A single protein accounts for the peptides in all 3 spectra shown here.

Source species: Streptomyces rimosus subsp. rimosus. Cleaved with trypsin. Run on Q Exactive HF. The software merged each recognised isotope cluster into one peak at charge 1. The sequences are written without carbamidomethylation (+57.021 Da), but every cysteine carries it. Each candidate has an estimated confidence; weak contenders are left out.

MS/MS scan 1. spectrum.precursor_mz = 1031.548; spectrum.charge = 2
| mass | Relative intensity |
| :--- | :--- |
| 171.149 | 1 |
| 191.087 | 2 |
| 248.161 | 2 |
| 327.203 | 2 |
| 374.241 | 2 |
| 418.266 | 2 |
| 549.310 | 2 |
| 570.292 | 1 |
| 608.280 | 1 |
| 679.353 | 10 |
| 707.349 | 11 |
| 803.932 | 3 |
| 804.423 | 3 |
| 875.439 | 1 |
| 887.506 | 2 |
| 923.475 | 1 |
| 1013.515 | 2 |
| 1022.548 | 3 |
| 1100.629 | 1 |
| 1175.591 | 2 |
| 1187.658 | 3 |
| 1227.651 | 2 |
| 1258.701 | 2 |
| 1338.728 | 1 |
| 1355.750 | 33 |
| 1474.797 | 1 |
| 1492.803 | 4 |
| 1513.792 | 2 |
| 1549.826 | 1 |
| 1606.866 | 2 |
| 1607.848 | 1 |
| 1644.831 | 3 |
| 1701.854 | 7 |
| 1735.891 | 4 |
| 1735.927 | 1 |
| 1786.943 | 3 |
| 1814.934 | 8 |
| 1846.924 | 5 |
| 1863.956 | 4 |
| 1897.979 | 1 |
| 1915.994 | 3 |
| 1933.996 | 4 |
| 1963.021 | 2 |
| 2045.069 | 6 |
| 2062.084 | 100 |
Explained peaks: y2+ +TK 248.16; y4+ +GI 418.27; y5+ +M 549.31; y8+ +PQL 887.51; y10+ +GR 1100.63; y11+ +S 1187.66; y12+ +A 1258.70; y13+ +P 1355.75; y14+ +H 1492.80; y15+ +G 1549.83; y16+ +G 1606.87; y16++ 803.93; y17+ +E 1735.89; y18+ +Q 1863.96; y19+ +V 1963.02; b3+ +VVQ 327.20; b6+ +EGG 570.29; b7+ +H 707.35; b9+ +PA 875.44; b12+ +SGR 1175.59; b15+ +PQL 1513.79; b16+ +M 1644.83; b17+ +G 1701.85; b18+ +I 1814.93; b19+ +T 1915.99; y13-NH3+ 1338.73; y14-H2O+ 1474.80; y18-NH3+ 1846.92; y18-H2O++ 923.48; b19-H2O+ 1897.98; a2+ 171.15; a7+ 679.35; a18+ 1786.94; precursor-H2O++ 1022.55; precursor+ 2062.08
Peptide call: VVQEGGHPASGRPQLMGITK
ID confidence: 99%

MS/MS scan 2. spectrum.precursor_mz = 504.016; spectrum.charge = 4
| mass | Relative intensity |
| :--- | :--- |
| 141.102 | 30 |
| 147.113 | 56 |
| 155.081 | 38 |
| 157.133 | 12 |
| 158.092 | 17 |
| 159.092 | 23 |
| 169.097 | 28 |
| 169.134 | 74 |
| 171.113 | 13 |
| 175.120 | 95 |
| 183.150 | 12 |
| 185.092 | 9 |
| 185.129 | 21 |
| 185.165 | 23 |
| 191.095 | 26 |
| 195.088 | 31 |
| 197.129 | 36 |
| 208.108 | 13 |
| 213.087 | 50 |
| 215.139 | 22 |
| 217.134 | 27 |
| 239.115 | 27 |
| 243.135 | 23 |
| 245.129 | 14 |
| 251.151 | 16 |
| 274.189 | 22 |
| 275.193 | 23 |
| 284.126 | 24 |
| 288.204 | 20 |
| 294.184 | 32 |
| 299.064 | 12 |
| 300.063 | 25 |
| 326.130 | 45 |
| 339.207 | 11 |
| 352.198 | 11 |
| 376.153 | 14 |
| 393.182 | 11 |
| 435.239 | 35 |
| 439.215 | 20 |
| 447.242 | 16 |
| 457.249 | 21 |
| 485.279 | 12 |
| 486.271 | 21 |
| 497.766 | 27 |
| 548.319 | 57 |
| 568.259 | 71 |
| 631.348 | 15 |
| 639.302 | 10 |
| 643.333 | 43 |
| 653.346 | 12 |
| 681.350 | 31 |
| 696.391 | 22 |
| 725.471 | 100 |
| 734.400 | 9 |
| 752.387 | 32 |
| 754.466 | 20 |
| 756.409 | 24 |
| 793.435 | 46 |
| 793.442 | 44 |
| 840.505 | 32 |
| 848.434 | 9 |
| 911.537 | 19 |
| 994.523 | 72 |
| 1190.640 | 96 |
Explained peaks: y1+ +K 147.11; y2+ +F 294.18; y3+ +Y 457.25; y4+ +W 643.33; y5+ +I 756.41; y6++ +H 447.24; y7+ +T 994.52; y7++ 497.77; y9+ +PV 1190.64; y10++ +A 631.35; b3+ +MGH 326.13; b4+ +I 439.22; b5+ +E 568.26; b6+ +L 681.35; b7+ +A 752.39; a6+ 653.35; internal AAPV 339.21; internal THI 352.20; internal PVTH 435.24; internal PVTHIW 734.40; immonium W 159.09
Peptide call: MGHIELAAPVTHIWYFK
ID confidence: 99%

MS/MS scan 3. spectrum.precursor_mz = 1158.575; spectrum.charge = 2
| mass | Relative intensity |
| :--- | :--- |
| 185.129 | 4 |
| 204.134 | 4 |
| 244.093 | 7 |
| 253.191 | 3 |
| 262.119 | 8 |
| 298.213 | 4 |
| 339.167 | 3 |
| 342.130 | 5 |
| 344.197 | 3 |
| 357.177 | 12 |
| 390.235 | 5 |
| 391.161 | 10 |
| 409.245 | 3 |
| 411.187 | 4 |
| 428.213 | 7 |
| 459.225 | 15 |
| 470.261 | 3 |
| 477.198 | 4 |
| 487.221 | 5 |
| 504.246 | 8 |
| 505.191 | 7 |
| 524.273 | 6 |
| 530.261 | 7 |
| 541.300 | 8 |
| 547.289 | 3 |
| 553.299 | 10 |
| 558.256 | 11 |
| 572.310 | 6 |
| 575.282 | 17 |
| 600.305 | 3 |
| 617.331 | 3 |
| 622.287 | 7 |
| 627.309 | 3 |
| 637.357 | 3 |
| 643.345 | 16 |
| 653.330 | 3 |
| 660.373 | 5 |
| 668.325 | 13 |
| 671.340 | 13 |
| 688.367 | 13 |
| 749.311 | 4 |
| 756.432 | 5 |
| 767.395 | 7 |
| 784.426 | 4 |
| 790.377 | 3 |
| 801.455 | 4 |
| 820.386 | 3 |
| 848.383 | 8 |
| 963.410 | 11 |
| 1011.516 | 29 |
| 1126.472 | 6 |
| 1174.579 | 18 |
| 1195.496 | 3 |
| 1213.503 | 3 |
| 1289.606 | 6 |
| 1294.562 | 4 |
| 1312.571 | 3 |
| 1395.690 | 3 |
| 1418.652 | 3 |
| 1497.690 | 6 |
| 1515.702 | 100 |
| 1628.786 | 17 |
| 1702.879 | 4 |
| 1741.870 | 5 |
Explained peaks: y2+ +GK 204.13; y4+ +SV 390.24; y5+ +Y 553.30; y6+ +D 668.33; y7+ +V 767.40; y9+ +PF 1011.52; y10+ +Y 1174.58; y11+ +D 1289.61; y12+ +E 1418.65; y13+ +P 1515.70; y14+ +L 1628.79; y15+ +L 1741.87; b2+ +AL 185.13; b5+ +FNE 575.28; b6+ +L 688.37; b7+ +L 801.46; y13-H2O+ 1497.69; b5-NH3+ 558.26; b6-NH3+ 671.34; b7-NH3+ 784.43; a5+ 547.29; a6+ 660.37; internal NE 244.09; internal FN 262.12; internal NEL-H2O 339.17; internal PED 342.13; internal PFV 344.20; internal NEL 357.18; internal FNE 391.16; internal PFVD 459.23; internal NELL 470.26; internal LFNE 504.25; internal PEDY 505.19; internal PFVDY 622.29; internal PEDYPF 749.31
Peptide call: ALFNELLPEDYPFVDYSVGK
ID confidence: 99%

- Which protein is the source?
  DNA-directed RNA polymerase subunit beta' (rpoC, A0ABY3Z3N9).

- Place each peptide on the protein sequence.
  MGHIELAAPVTHIWYFK (92-108), ALFNELLPEDYPFVDYSVGK (666-685), VVQEGGHPASGRPQLMGITK (1176-1195).

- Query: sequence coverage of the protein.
  Out of 1299 residues, 57; that is 4%.